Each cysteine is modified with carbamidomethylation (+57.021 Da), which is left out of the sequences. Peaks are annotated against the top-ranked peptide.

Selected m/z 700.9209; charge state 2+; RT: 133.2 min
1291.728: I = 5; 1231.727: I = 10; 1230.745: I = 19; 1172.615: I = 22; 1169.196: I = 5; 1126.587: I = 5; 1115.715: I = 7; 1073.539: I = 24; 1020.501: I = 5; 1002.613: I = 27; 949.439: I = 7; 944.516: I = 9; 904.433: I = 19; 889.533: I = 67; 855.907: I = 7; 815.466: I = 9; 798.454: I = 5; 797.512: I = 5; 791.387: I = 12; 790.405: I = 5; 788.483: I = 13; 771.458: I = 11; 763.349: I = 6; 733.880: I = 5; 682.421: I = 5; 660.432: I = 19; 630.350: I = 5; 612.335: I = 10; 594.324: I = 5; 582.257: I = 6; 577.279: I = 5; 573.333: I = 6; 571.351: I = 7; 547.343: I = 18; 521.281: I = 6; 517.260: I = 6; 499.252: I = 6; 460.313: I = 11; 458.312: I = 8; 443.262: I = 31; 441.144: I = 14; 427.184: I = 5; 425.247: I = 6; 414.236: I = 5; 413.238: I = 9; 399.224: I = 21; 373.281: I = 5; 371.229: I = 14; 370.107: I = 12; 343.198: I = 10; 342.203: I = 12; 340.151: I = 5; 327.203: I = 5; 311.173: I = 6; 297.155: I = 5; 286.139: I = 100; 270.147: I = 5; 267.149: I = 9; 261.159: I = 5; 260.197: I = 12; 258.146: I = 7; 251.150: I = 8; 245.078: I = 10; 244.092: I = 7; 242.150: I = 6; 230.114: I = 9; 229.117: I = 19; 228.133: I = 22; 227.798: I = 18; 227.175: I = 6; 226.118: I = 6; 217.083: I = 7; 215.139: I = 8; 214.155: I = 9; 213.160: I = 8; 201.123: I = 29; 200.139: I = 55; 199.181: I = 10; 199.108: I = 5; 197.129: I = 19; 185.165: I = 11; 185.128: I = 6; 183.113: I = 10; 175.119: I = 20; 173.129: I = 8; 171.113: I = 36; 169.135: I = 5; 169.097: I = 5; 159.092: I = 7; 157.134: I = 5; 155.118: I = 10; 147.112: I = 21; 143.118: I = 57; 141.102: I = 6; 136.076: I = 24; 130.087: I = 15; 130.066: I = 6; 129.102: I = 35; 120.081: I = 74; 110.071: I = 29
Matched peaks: 129.102 [y1-H2O] | 130.087 [y1-NH3] | 143.118 [a2] | 147.112 [y1] | 171.113 [b2] | 258.146 [a3] | 260.197 [y2] | 286.139 [b3] | 342.203 [internal DLL] | 343.198 [internal LTQ] | 371.229 [a4] | 373.281 [y3] | 399.224 [b4] | 460.313 [y4] | 547.343 [y5] | 660.432 [y6] | 771.458 [y7-NH3] | 788.483 [y7] | 889.533 [y8] | 1002.613 [y9] | 1115.715 [y10]
Likeliest peptide: AVDLLTQLSSILK
Posterior probability: 99%
Other possibilities: none close
Formula: C63H113N15O20
Monoisotopic mass: 1399.8286 Da
Precursor error: -1.0 ppm
Matched intensity: 38%
Backbone bonds with an ion: 11 of 12
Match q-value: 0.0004
Protein's organism: Mus musculus
Neutral mass: 1399.827 Da
Specificity: one end was not made by the enzyme

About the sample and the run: Sample species: Mus musculus. Digestion of the proteins employed trypsin. MS2 spectra: HCD, acquired on Orbitrap Exploris 480.